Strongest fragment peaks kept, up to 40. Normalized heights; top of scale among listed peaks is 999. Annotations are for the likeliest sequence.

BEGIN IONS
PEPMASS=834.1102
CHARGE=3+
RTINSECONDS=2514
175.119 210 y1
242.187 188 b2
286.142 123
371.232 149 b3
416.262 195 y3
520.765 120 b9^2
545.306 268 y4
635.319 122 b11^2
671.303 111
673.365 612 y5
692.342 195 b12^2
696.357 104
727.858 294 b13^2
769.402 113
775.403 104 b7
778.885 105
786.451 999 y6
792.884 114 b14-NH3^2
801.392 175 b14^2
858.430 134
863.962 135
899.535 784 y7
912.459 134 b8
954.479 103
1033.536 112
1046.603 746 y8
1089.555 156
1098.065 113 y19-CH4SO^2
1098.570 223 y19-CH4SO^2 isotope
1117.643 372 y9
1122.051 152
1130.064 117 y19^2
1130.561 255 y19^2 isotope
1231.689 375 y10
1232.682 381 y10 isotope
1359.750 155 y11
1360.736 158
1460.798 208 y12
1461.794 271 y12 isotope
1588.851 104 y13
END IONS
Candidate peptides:
1. IKESM[+15.9949]VAHQTQNAFLLQEIQR - very high
Theoretical neutral mass: 2499.2904 Da
Precursor error: +7.3 ppm
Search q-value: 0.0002
Neutral mass: 2499.309 Da
Residues whose order the peaks leave open: I1-K2, S4-A7, I19-Q20

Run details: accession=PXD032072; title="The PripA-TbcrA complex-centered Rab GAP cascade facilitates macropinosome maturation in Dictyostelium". Taxon: Dictyostelium discoideum. Enzyme: trypsin. Fragmentation by HCD; spectra measured on Q Exactive.